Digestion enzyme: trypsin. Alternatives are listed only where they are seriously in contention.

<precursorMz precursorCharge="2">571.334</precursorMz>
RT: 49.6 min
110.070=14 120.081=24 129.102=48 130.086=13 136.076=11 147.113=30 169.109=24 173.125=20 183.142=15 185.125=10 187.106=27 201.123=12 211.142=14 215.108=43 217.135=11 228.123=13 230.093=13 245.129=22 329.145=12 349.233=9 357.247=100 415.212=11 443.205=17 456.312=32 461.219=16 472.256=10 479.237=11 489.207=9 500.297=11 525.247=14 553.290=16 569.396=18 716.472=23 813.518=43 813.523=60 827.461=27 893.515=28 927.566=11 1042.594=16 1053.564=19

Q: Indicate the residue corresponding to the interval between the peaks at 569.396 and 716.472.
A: The gap is 147.076, which matches phenylalanine (F), residue mass 147.068.

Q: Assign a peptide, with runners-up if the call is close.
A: VDNPFIVPLK, high, 99%

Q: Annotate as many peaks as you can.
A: y1 (147.113), y3 (357.247), y5 (569.396), y6 (716.472), y7 (813.523), y8 (927.566), y9 (1042.594), b3 (329.145), y1-H2O (129.102), y1-NH3 (130.086), a2 (187.106), int PF-CO (217.135), int PF (245.129), int NPFI (472.256), imm F (120.081)

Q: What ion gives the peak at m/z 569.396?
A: m/z 569.396: y5, the last 5 residues (IVPLK), charge 1+.